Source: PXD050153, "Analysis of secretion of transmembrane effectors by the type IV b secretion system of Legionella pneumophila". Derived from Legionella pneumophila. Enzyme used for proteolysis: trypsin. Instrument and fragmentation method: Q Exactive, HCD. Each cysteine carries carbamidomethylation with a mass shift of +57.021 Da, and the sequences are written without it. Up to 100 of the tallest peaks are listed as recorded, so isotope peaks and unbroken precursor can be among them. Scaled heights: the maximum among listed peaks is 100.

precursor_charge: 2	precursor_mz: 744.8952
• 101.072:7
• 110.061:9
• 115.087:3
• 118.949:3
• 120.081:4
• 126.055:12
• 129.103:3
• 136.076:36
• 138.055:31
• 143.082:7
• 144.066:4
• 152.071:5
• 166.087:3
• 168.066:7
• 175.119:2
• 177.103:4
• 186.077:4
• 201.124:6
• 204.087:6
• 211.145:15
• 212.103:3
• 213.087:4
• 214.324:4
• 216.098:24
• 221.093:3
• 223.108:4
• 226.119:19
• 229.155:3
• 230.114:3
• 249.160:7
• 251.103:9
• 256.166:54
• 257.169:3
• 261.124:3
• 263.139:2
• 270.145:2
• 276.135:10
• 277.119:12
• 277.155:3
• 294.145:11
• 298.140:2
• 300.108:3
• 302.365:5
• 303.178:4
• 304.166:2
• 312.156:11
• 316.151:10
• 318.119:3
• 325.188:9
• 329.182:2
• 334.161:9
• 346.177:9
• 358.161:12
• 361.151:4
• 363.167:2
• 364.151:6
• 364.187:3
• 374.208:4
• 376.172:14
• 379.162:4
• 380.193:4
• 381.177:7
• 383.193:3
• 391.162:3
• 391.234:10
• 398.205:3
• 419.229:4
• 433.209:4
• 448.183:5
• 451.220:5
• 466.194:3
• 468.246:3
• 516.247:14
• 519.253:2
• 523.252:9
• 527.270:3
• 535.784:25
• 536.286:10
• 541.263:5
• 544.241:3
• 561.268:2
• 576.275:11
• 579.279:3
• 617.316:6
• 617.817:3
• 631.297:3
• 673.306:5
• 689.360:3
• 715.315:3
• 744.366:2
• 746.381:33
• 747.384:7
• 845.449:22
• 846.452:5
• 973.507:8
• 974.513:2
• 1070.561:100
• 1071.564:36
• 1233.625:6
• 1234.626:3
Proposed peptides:
- AALYPQVGLGSQ[Deamidated]AGR	95%
Modified residues: deamidation on Q12
Formula: C65H105N19O21
Share of listed intensity explained: 45%
Backbone bonds with an ion: 10 of 14
Measured neutral mass: 1487.776 Da
Residues the ladder does not order: V7-G8, S11-Q12, A13-G14
Fragment annotation: y1 = 175.119, y3 = 303.178, y5 = 519.253, y6 = 576.275, y7 = 689.360, y9 = 845.449, y10 = 973.507, y11 = 1070.561, y11 2+ = 535.784, y12 = 1233.625, y12 2+ = 617.316, b2 = 143.082, b3 = 256.166, b4 = 419.229, y11-NH3 2+ = 527.270, a2 = 115.087, a4 = 391.234, PQV internal = 325.188, LYP internal = 374.208, imm(Q) = 101.072, imm(Y) = 136.076, b3 13C = 257.169, y11 2+ 13C = 536.286, y12 2+ 13C = 617.817, y9 13C = 846.452, y10 13C = 974.513, y11 13C = 1071.564, y12 13C = 1234.626